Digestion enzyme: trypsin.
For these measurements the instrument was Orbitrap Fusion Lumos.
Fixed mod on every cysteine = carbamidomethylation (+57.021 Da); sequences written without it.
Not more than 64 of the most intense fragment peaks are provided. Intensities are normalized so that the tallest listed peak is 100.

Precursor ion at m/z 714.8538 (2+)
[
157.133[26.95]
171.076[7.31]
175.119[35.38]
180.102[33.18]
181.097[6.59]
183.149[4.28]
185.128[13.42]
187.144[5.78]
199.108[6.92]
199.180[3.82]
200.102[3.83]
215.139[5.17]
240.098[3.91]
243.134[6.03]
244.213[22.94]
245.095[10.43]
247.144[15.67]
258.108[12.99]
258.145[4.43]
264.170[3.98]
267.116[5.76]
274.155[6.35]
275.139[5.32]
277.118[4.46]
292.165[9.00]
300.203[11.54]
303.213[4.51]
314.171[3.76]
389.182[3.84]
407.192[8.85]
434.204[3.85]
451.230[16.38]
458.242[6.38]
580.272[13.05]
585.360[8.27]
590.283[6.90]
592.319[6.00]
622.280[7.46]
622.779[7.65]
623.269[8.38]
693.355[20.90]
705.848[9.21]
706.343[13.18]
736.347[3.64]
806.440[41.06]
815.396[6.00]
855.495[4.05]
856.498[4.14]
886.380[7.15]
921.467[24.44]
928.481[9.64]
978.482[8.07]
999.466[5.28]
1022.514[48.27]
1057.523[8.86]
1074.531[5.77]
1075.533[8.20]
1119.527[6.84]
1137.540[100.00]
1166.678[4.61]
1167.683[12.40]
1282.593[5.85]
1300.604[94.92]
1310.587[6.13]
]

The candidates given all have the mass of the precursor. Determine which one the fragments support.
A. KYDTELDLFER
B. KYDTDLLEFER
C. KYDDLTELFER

Answer: B

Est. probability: 99%
What each peak is: y9 at 1137.540; y10 at 1300.604; y8 at 1022.514; y6 at 806.440; y1 at 175.119; y7 at 921.467; y5 at 693.355; y3 at 451.230; prec-NH3++ at 706.343; y4 at 580.272; prec-H2O++ at 705.848; b2 at 292.165; b3 at 407.192; b5 at 623.269; b8 at 978.482; y9-H2O at 1119.527; b2-H2O at 274.155; int. LE at 243.134; y10-H2O at 1282.593; b2-NH3 at 275.139; int. LE-CO at 215.139; int. EF at 277.118; a2 at 264.170; y3-NH3 at 434.204; b3-H2O at 389.182; b6 at 736.347